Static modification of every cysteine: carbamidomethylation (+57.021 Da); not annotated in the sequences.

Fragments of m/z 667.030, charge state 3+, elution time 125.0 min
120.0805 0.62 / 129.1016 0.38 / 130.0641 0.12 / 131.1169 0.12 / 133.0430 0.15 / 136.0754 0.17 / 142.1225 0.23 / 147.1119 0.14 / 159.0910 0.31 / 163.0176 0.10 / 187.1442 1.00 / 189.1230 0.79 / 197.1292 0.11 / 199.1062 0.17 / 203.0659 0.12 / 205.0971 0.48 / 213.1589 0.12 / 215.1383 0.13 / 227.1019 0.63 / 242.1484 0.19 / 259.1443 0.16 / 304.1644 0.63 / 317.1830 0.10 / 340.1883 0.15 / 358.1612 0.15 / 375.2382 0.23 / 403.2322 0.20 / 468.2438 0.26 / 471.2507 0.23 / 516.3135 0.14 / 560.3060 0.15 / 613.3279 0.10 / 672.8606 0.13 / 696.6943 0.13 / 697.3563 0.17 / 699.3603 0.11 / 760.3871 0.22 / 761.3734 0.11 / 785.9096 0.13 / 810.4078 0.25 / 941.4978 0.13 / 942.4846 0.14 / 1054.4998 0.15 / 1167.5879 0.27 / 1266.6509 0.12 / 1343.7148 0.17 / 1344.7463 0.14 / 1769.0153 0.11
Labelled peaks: 189.1230 [y2]; 317.1830 [y3]; 205.0971 [b2]; 304.1644 [b3]; 403.2322 [b4]; 516.3135 [b5]; 760.3871 [b7]; 1343.7148 [b13]; 941.4978 [b18++]; 613.3279 [b6-H2O]; 375.2382 [a4]; 340.1883 [int. PEL]; 358.1612 [int. LDE]; 468.2438 [int. PELQ]; 120.0805 [imm. F]
Proposed peptide: FGVVLDEIKPSSAPELQAV, 99%
Formula: C91H147N21O29
Theoretical neutral mass: 1998.0674 Da
Bond coverage: 9 of 18
Taxon: Homo sapiens
Observed mass: 1998.068 Da

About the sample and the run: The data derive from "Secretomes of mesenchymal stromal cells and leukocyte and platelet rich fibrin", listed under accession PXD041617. The sample under study is from Homo sapiens. Experimental condition: material: L-PRF conditioned medium; extract: conditioned medium, 3 kDa ultrafiltration. Proteolytic enzyme: trypsin. Spectra from LTQ Orbitrap Elite, fragmentation method HCD.